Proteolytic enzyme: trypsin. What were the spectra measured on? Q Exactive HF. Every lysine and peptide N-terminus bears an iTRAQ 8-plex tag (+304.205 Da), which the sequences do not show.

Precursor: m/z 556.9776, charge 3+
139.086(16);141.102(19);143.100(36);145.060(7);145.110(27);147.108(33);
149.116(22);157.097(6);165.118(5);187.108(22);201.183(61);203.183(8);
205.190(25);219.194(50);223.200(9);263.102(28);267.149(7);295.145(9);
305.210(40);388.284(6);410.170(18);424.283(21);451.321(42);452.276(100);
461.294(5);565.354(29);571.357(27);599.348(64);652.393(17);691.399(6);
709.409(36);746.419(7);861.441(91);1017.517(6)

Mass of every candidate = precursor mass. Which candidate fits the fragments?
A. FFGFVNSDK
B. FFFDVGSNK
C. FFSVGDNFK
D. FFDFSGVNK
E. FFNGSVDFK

Select B (FFFDVGSNK). Matched ions (b and y): 3 for A, 9 for B, 3 for C, 5 for D and 3 for E.

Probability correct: 0.99
Fragment assignments: 145.060 internal-GS, 157.097 internal-VG, 263.102 internal-FD, 267.149 internal-FF-CO, 295.145 internal-FF, 305.210 whole tag, 410.170 internal-FFD, 424.283 a1, 451.321 y1, 452.276 b1, 565.354 y2, 571.357 a2, 599.348 b2, 652.393 y3, 691.399 y4-H2O, 709.409 y4, 746.419 b3, 861.441 b4, 1017.517 b6